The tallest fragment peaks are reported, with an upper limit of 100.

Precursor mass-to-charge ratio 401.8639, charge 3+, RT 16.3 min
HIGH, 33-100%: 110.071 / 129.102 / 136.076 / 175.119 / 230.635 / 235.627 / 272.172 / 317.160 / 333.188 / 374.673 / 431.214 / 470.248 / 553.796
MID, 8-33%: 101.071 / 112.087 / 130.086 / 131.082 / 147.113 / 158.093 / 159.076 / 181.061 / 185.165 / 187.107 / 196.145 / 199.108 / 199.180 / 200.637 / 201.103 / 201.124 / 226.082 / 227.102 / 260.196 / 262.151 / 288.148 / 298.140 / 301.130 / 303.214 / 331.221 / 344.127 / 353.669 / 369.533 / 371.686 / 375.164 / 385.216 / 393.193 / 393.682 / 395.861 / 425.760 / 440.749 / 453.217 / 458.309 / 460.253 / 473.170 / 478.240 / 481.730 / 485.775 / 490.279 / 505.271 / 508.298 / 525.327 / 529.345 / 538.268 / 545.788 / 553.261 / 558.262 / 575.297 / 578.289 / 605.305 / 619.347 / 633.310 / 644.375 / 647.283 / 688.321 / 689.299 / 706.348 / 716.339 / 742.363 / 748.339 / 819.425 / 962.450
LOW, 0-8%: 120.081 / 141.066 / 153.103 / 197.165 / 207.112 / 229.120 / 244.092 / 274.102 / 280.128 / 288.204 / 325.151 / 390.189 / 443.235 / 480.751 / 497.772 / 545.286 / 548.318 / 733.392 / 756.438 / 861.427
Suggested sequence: QDVLDYHASR
Reliability: very high, 99%
Next best: nothing close
Modifications: none
Elemental formula: C51H78N16O18
Monoisotopic mass: 1202.5680 Da
Mass error: +1.6 ppm
Backbone bonds with an ion: 9 of 9
Protein match: Peptidase M16 domain protein (Amuc_1312, B2URQ1)
Location: 175-184
Taxon: Akkermansia muciniphila
Fragment annotation:
| m/z | ion |
|---|---|
| 175.119 | y1 |
| 262.151 | y2 |
| 333.188 | y3 |
| 470.248 | y4 |
| 235.627 | y4^2 |
| 633.310 | y5 |
| 317.160 | y5^2 |
| 748.339 | y6 |
| 374.673 | y6^2 |
| 861.427 | y7 |
| 431.214 | y7^2 |
| 480.751 | y8^2 |
| 538.268 | y9^2 |
| 244.092 | b2 |
| 158.093 | y1-NH3 |
| 453.217 | y4-NH3 |
| 226.082 | b2-H2O |
| 325.151 | b3-H2O |
| 553.261 | b5-H2O |
| 101.071 | a1 |
| 395.861 | prec-H2O^3 |
| 110.071 | imm H |
| 112.087 | imm R-NH3 |
| 136.076 | imm Y |

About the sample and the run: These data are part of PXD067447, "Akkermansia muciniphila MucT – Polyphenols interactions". This sample is of Akkermansia muciniphila ATCC BAA-835 origin. Sample conditions: strain: MucT (ATCC BAA-835); material: cells; medium: basal medium; treatment: vehicle control; time: 12 h. The enzyme used for digestion was trypsin. Measured on Orbitrap Exploris 480 (HCD).